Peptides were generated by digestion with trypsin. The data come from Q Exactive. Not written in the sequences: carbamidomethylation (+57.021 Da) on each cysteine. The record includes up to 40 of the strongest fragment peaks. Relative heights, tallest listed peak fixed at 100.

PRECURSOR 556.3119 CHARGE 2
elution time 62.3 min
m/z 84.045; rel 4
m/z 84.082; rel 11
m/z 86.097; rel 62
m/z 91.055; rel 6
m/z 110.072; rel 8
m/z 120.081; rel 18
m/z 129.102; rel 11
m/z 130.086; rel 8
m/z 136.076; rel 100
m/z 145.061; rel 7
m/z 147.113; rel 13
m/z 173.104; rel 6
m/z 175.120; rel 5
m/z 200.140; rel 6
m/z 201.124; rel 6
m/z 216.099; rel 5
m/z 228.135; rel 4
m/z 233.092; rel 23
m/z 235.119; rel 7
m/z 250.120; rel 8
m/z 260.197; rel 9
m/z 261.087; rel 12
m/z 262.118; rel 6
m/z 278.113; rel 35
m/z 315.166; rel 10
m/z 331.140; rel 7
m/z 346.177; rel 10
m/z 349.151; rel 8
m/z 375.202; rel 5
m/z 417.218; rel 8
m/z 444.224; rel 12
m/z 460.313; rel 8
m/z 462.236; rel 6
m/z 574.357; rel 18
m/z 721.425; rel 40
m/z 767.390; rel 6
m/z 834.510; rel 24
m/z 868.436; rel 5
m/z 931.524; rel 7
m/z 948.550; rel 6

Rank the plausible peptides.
{"YNIFNSLIK": "almost certain, 99%"}

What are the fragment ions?
84.082 [K-NH3 immonium]; 86.097 [L/I immonium]; 120.081 [F immonium]; 129.102 [y1-H2O]; 130.086 [y1-NH3]; 136.076 [Y immonium]; 147.113 [y1]; 200.140 [internal NI-CO]; 201.124 [internal SL]; 228.135 [internal NI]; 250.120 [a2]; 260.197 [y2]; 261.087 [b2-NH3]; 262.118 [internal FN]; 278.113 [b2]; 315.166 [internal NSL]; 331.140 [internal FNS-H2O]; 349.151 [internal FNS]; 375.202 [internal NIF]; 460.313 [y4]; 462.236 [internal IFNS]; 574.357 [y5]; 721.425 [y6]; 834.510 [y7]; 931.524 [y8-NH3]; 948.550 [y8]

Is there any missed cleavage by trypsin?
Count: 0.

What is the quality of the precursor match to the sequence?
The error is +1.7 ppm relative to the theoretical m/z of 556.3109.

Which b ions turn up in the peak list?
b2.

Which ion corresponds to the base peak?
Assignment for m/z 136.076: Y immonium, i.e. the immonium ion of tyrosine.